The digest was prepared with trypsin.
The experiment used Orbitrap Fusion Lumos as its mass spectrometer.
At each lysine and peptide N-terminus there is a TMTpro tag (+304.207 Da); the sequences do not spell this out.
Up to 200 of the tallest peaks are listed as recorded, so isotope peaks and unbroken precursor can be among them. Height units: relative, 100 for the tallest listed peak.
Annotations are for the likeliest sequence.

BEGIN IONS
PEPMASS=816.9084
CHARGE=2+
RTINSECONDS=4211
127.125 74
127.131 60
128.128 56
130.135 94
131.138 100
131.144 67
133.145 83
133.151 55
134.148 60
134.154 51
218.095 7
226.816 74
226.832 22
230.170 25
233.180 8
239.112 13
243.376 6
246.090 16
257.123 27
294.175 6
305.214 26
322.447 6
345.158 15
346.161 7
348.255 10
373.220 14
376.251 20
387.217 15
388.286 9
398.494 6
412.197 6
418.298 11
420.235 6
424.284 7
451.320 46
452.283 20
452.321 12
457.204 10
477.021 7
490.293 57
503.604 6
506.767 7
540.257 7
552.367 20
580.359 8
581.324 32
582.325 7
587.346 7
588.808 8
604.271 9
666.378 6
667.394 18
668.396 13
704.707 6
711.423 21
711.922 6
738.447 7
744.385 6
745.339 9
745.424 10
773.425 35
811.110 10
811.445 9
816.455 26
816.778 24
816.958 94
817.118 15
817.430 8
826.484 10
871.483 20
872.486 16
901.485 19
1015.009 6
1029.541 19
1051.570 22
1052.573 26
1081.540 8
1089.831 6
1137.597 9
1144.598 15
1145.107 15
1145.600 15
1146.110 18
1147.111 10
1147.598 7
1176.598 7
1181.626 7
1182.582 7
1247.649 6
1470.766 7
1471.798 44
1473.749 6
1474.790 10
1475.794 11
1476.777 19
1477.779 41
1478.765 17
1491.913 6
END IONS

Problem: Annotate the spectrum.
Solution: 257.123 [y(2)]; 457.204 [y(4)]; 604.271 [y(5)]; 376.251 [b(1)]; 490.293 [b(2)]; 587.346 [b(3)]; 773.425 [b(4)]; 901.485 [b(5)]; 1029.541 [b(6)]; 1247.649 [b(8)]; 239.112 [y(2)-H2O]; 348.255 [a(1)]; 412.197 [int. PWQ]; 540.257 [int. PWQQ]; 305.214 [whole tag]; 127.125 [tag reporter]; 127.131 [tag reporter]; 128.128 [tag reporter]; 130.135 [tag reporter]; 131.138 [tag reporter]; 131.144 [tag reporter]; 133.145 [tag reporter]; 133.151 [tag reporter]; 134.148 [tag reporter]; 134.154 [tag reporter]

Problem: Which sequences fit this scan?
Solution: ANPWQQFAETH (99%)

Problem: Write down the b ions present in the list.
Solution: b1, b2, b3, b4, b5, b6 and b8.

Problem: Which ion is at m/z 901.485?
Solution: Ion: b(5). m/z: 901.485. Corresponds to the first 5 residues (ANPWQ), charge 1+.

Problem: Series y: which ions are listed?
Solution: y2, y4 and y5.